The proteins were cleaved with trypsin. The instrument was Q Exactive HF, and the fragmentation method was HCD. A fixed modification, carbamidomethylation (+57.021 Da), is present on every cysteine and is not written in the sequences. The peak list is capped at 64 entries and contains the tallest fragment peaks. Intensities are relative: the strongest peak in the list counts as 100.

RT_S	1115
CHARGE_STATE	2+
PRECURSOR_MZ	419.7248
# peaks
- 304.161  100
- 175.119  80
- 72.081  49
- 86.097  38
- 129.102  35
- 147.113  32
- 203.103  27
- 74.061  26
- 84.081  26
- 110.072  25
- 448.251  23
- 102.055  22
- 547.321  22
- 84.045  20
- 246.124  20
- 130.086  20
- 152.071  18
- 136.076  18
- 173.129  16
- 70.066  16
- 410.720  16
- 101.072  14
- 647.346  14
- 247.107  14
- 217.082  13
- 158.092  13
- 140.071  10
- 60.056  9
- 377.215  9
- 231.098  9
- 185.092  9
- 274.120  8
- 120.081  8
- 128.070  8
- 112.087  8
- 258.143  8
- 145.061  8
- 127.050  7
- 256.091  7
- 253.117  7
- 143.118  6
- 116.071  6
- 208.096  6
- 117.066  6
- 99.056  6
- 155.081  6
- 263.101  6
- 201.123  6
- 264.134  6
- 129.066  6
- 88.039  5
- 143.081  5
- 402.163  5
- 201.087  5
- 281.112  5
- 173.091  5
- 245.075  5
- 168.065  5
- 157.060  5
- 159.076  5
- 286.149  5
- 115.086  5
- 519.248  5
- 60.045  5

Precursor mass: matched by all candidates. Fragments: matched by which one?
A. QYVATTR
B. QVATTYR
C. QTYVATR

Choice A (QYVATTR). Matched ions (b and y): 4 for A, 1 for B and 1 for C.

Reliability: 0.98
Ion assignments: y1 (175.119), y3 (377.215), y4 (448.251), y5 (547.321), y1-NH3 (158.092), b2-H2O (274.120), a1 (101.072), a2 (264.134), precursor-H2O++ (410.720), Imm-V (72.081), Imm-T (74.061), Imm-Q-NH3 (84.045), Imm-R-NH3 (112.087), Imm-Y (136.076)